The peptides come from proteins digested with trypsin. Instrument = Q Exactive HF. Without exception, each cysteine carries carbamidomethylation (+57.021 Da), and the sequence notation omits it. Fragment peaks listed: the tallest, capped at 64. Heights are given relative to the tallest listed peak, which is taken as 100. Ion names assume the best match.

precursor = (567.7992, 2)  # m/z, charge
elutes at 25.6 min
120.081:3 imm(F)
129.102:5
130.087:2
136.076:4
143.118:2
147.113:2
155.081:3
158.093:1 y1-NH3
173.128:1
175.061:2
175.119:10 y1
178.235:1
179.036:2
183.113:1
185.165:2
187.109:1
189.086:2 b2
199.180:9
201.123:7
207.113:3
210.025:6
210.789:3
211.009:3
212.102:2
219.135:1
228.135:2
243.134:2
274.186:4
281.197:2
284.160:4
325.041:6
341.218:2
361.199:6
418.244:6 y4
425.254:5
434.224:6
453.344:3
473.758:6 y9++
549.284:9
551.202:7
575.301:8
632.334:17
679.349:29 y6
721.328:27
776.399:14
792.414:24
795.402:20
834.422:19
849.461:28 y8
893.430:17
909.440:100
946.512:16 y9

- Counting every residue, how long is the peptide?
  It contains 11 residues.

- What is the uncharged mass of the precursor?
  (m/z − 1.00728) × 2 = 1133.584 Da.

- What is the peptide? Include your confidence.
  TSPGLFNSVGR
Est. probability: 0.98
Also possible: none